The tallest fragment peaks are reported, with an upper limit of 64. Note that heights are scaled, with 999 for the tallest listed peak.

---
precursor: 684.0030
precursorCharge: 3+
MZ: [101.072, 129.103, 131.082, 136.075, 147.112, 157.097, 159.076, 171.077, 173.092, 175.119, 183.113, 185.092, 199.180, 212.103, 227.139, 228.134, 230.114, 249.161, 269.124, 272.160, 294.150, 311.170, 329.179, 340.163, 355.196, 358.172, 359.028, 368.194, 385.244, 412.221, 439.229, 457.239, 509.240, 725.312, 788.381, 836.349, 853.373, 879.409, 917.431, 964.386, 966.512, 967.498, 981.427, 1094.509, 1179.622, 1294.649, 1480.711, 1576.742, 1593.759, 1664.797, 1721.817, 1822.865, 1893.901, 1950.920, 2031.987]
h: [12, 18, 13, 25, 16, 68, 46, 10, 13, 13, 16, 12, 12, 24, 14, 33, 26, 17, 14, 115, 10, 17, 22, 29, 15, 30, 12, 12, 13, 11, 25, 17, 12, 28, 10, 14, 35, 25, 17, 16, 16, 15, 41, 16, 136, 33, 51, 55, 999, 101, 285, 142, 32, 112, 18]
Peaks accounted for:
  175.119 y1 +R
  1179.622 y12
  1294.649 y13 +D
  1480.711 y15 +GE
  1593.759 y16 +P(ox)
  1664.797 y17 +A
  1721.817 y18 +G
  1822.865 y19 +T
  1893.901 y20 +A
  1950.920 y21 +G
  157.097 b2 +VG
  228.134 b3 +A
  329.179 b4 +T
  457.239 b6 +GA
  1576.742 y16-NH3
  788.381 y16-H2O 2+
  311.170 b4-H2O
  368.194 b5-H2O
  439.229 b6-H2O
  853.373 b10-H2O
  129.103 a2
  131.082 internal TG-CO
  159.076 internal TG
  171.077 internal P(ox)G
  173.092 internal AT
  185.092 internal AP(ox)
  212.103 internal GAT-H2O
  230.114 internal GAT
Proposed peptides:
1. VGATGAP(ox)GEDGRP(ox)GP(ox)P(ox)GPLGAR | doubtful
2. VGATGAP(ox)GEDGRP(ox)GPP(ox)GP(ox)LGAR | doubtful
The fragments leave the site open.
Neutral mass: 2048.987 Da

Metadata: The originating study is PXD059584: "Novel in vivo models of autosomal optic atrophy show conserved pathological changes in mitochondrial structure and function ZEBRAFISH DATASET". The biological material was derived from Danio rerio. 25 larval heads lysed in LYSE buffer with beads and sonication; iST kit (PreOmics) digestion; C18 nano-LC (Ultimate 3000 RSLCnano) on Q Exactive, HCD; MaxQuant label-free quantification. Digestion of the proteins employed trypsin. Acquired on Q Exactive. These are deconvoluted peaks, so an ion of higher charge, the precursor included, can appear at its 1+ m/z.